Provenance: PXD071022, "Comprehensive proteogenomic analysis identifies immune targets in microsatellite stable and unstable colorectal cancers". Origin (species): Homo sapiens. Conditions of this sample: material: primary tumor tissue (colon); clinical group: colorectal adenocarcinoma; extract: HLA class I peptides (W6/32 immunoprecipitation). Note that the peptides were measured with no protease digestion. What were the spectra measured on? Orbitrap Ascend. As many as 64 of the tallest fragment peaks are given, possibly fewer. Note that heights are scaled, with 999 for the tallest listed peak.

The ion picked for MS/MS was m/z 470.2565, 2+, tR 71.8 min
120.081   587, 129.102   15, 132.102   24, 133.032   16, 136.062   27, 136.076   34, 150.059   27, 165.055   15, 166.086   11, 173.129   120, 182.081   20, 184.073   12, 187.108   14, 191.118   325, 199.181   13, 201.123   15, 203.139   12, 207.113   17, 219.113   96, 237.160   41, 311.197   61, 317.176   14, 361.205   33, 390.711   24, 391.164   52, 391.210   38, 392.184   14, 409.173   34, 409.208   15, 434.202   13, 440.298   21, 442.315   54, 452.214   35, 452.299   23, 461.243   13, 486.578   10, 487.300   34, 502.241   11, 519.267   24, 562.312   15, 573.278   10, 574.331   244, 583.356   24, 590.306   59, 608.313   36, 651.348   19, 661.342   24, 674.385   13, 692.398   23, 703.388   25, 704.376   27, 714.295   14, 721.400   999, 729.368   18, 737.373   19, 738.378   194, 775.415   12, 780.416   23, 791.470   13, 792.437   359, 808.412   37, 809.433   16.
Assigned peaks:
120.081	Imm-F
132.102	y1
191.118	a2
203.139	y2
219.113	b2
361.205	y6^2+
391.210	internal FSR
487.300	y4
519.267	internal FSRQ
574.331	y5
703.388	y6-H2O
704.376	y6-NH3
721.400	y6
737.373	b6
775.415	y7-NH3
780.416	a7
792.437	y7
808.412	b7
First choice: FAFSRQAL
Posterior probability: 99%
Also possible: none
Formula: C44H66N12O11; Theoretical neutral mass: 938.4974 Da; Error: +1.1 ppm; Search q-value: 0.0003; Source protein: Protein transport protein Sec16A (SEC16A, O15027); Protein positions: 55-62; Stretches of unproven order: R5-Q6